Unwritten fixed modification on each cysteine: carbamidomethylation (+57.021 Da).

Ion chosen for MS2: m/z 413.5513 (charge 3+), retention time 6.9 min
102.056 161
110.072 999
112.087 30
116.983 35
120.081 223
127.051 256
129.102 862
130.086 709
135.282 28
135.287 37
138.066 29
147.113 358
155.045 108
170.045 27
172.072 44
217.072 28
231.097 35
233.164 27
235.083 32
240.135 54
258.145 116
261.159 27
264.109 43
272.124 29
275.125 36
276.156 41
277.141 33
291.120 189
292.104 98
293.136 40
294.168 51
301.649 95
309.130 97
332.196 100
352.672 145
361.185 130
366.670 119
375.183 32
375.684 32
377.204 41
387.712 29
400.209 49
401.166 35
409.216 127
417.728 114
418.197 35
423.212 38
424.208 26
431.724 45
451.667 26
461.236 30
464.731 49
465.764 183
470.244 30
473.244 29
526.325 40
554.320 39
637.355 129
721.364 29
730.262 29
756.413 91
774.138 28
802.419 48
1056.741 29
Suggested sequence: GNHHRFITEK, probability 0.99
Modified residues: none
Monoisotopic mass: 1237.6316 Da
Precursor mass error: +0.4 ppm
Explained intensity: 73%
Taxon: Mus musculus
Order taken from the database: G1-N2, H4-R5
Fragment annotation:
imm E 102.06
imm H 110.07
imm R-NH3 112.09
imm F 120.08
y1-H2O 129.10
y1-NH3 130.09
y1 147.11
b2-NH3 155.05
b2 172.07
internal TE 231.10
internal FI-CO 233.16
y2-H2O 258.15
internal FI 261.16
internal HH 275.13
y2 276.16
b3-H2O 291.12
b3-NH3 292.10
b5-NH3²⁺ 293.14
internal HR 294.17
b5²⁺ 301.65
b3 309.13
b6-NH3²⁺ 366.67
b6²⁺ 375.18
y3 377.20
b7-NH3²⁺ 423.21
b7²⁺ 431.72
y7²⁺ 465.76
b8-H2O²⁺ 473.24
internal HRFI 554.32
y5 637.36

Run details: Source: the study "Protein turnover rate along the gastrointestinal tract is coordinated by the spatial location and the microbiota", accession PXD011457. This sample is of Mus musculus origin. Recorded for this sample: fraction: SAX fraction pH 11. For digestion, trypsin was used. Note that fragmentation was by HCD.